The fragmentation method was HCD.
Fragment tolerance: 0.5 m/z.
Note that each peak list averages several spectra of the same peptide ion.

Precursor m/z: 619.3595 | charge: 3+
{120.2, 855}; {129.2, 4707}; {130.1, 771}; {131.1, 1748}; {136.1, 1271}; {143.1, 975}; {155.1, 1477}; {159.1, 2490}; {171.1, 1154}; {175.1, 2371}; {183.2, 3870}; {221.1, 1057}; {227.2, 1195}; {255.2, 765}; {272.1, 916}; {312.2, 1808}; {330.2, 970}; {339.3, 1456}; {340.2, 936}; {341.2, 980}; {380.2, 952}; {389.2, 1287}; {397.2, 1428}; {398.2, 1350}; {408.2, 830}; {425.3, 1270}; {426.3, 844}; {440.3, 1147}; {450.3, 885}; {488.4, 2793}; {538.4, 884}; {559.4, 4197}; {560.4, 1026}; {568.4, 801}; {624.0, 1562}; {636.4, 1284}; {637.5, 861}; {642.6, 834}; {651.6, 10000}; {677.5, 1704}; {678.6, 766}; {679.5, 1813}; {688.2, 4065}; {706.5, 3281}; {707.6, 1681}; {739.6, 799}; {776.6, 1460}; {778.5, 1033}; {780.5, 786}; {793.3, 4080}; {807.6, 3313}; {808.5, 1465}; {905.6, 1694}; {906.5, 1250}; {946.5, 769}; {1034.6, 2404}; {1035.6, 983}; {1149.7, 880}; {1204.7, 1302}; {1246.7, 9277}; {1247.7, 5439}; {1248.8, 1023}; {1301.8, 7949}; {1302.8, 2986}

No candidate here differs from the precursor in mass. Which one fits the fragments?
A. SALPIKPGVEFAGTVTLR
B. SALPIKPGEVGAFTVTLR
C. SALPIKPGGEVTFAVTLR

The answer is SALPIKPGGEVTFAVTLR, option C. Ion matches (b and y): 11 for A, 13 for B and 15 for C.

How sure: 0.99
Peak annotations: 120.2 = immonium F | 131.1 = a2 | 159.1 = b2 | 175.1 = y1 | 255.2 = b3-NH3 | 272.1 = b3 | 389.2 = y3 | 488.4 = y4 | 559.4 = y5 | 560.4 = y5 iso1 | 624.0 = y12++ | 688.2 = y13++ | 706.5 = y6 | 707.6 = y6 iso1 | 793.3 = y15++ | 807.6 = y7 | 808.5 = y7 iso1 | 906.5 = y8 | 1149.7 = y11 | 1246.7 = y12 | 1247.7 = y12 iso1